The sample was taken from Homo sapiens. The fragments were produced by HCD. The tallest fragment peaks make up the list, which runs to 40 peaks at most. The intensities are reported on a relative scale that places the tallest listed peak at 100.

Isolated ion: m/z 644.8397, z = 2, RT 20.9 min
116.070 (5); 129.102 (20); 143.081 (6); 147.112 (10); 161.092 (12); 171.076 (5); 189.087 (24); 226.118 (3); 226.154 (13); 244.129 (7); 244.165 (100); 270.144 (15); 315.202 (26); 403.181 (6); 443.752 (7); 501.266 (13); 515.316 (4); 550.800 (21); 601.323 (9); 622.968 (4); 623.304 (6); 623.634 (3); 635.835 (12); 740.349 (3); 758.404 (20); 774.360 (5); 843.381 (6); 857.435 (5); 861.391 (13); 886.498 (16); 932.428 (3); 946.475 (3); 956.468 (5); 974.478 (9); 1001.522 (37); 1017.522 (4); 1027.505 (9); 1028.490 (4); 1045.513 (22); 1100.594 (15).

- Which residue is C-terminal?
  Lysine (K)

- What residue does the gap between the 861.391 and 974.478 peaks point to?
  Subtraction gives 113.087, which matches the residue mass of leucine or isoleucine (L/I) (113.084).

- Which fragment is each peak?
  147.11 [y1] | 244.17 [y2] | 315.20 [y3] | 515.32 [y5] | 758.40 [y7] | 886.50 [y8] | 443.75 [y8++] | 1001.52 [y9] | 501.27 [y9++] | 1100.59 [y10] | 550.80 [y10++] | 601.32 [y11++] | 189.09 [b2] | 403.18 [b4] | 774.36 [b7] | 861.39 [b8] | 974.48 [b9] | 1045.51 [b10] | 129.10 [y1-H2O] | 226.15 [y2-H2O] | 171.08 [b2-H2O] | 270.14 [b3-H2O] | 843.38 [b8-H2O] | 956.47 [b9-H2O] | 1027.51 [b10-H2O] | 1028.49 [b10-NH3] | 161.09 [a2] | 946.48 [a9] | 1017.52 [a10] | 635.84 [parent-H2O++] | 244.13 [int. DK]

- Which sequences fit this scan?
  1. STVDKDQSIAPK, 99%

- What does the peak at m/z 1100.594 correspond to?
  The peak at m/z 1100.594 belongs to y10, i.e. the last 10 residues (VDKDQSIAPK), charge 1+.